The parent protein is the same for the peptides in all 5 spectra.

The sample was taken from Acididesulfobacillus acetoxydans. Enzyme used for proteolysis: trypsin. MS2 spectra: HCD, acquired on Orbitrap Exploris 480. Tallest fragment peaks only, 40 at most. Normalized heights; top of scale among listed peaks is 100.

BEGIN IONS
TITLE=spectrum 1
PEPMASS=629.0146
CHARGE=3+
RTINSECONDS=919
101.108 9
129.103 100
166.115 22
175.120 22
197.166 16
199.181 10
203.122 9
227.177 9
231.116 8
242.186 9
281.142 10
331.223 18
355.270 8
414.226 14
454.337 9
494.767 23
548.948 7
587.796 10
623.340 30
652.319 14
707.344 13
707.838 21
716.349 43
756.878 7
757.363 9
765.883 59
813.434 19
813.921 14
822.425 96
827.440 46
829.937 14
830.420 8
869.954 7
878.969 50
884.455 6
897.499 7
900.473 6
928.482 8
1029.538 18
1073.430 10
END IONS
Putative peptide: KLLVQEADKIADDDRR 0.99
Fragment assignments: y1 = 175.120, y2 = 331.223, y2(2+) = 166.115, y4(2+) = 281.142, y8(2+) = 494.767, y10(2+) = 587.796, y11(2+) = 652.319, y12(2+) = 716.349, y13(2+) = 765.883, y14(2+) = 822.425, y15(2+) = 878.969, b2 = 242.186, b3 = 355.270, b4 = 454.337, y12-H2O(2+) = 707.344, y12-NH3(2+) = 707.838, y13-H2O(2+) = 756.878, y13-NH3(2+) = 757.363, y14-NH3(2+) = 813.921, y15-H2O(2+) = 869.954, a1 = 101.108, precursor-NH3(3+) = 623.340, int. LL-CO = 199.181, int. LL = 227.177

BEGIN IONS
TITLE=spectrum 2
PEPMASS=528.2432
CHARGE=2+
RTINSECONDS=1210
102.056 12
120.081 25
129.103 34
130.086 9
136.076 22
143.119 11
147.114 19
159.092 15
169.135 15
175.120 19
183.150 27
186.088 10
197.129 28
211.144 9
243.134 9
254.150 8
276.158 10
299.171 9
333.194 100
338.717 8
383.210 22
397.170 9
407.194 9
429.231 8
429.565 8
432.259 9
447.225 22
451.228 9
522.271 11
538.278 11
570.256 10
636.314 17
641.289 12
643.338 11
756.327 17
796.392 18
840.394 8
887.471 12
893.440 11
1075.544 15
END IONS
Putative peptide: EGLDAYMEK 0.99
Fragment assignments: y1 = 147.114, y2 = 276.158, y3 = 407.194, y4 = 570.256, y5 = 641.289, y6 = 756.327, y1-H2O = 129.103, y1-NH3 = 130.086, b4-H2O = 397.170, a1 = 102.056, imm(Y) = 136.076

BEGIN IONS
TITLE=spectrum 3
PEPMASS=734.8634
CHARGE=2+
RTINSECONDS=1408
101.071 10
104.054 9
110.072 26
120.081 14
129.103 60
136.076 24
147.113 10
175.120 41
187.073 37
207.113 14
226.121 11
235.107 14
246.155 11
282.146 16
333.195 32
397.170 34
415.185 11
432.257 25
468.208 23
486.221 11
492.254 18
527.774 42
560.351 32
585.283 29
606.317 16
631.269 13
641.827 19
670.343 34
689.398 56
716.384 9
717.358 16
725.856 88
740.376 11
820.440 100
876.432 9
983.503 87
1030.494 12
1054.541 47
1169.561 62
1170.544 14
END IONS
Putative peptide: EGLDAYMEKVSAR 0.99
Fragment assignments: y1 = 175.120, y2 = 246.155, y4 = 432.257, y5 = 560.351, y6 = 689.398, y7 = 820.440, y8 = 983.503, y8(2+) = 492.254, y9 = 1054.541, y9(2+) = 527.774, y10 = 1169.561, y10(2+) = 585.283, y11(2+) = 641.827, y12(2+) = 670.343, b2 = 187.073, b4 = 415.185, b5 = 486.221, b3-H2O = 282.146, b4-H2O = 397.170, b5-H2O = 468.208, b6-H2O = 631.269, precursor-H2O(2+) = 725.856, int. AY-CO = 207.113, int. AY = 235.107, imm(M) = 104.054, imm(Y) = 136.076

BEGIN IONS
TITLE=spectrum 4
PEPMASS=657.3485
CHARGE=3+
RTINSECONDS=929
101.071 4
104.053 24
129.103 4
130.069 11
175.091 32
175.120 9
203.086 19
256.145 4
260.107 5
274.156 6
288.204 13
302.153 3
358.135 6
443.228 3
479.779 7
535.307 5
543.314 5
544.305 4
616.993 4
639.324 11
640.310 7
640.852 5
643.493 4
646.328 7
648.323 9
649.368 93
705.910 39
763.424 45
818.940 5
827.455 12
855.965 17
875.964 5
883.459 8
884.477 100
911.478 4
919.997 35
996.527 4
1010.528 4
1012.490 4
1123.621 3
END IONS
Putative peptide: MAGGQDIPIEERAGKEIR 0.99
Fragment assignments: y1 = 175.120, y2 = 288.204, y8(2+) = 479.779, y9(2+) = 544.305, y11(2+) = 649.368, y12(2+) = 705.910, y13(2+) = 763.424, y14(2+) = 827.455, y15(2+) = 855.965, y16(2+) = 884.477, y17(2+) = 919.997, b2 = 203.086, b3 = 260.107, b10 = 1012.490, y11-NH3(2+) = 640.852, y14-NH3(2+) = 818.940, y16-NH3(2+) = 875.964, y17-NH3(2+) = 911.478, b12-H2O(2+) = 640.310, a2 = 175.091, int. GGQD = 358.135, imm(Q) = 101.071, imm(M) = 104.053

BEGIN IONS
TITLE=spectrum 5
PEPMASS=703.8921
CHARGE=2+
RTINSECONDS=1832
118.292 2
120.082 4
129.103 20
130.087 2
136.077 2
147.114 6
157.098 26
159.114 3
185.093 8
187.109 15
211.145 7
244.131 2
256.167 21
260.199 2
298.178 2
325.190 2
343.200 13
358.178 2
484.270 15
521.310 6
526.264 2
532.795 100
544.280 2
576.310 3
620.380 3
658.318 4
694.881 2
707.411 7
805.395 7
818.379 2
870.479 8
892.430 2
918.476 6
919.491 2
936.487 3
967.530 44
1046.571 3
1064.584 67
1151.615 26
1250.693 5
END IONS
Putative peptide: GVVSPPYSVNFLK 0.99
Fragment assignments: y1 = 147.114, y2 = 260.199, y4 = 521.310, y5 = 620.380, y6 = 707.411, y7 = 870.479, y8 = 967.530, y8(2+) = 484.270, y9 = 1064.584, y9(2+) = 532.795, y10 = 1151.615, y10(2+) = 576.310, y11 = 1250.693, b2 = 157.098, b3 = 256.167, b4 = 343.200, y1-NH3 = 130.087, y9-H2O = 1046.571, b4-H2O = 325.190, a2 = 129.103, precursor-H2O(2+) = 694.881, int. VS-CO = 159.114, int. SP = 185.093, int. VS = 187.109, int. PPY = 358.178, int. PPYSV = 544.280, int. PPYSVN = 658.318, imm(F) = 120.082, imm(Y) = 136.077

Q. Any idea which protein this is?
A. Methylthioribose-1-phosphate isomerase (mtnA, A0A8S0X6P2).

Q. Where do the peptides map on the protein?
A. EGLDAYMEK (69-77), EGLDAYMEKVSAR (69-81), KLLVQEADKIADDDRR (117-132), MAGGQDIPIEERAGKEIR (276-293), GVVSPPYSVNFLK (328-340).

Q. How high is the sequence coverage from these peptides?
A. Residue count: 60 covered of 346 total (17%).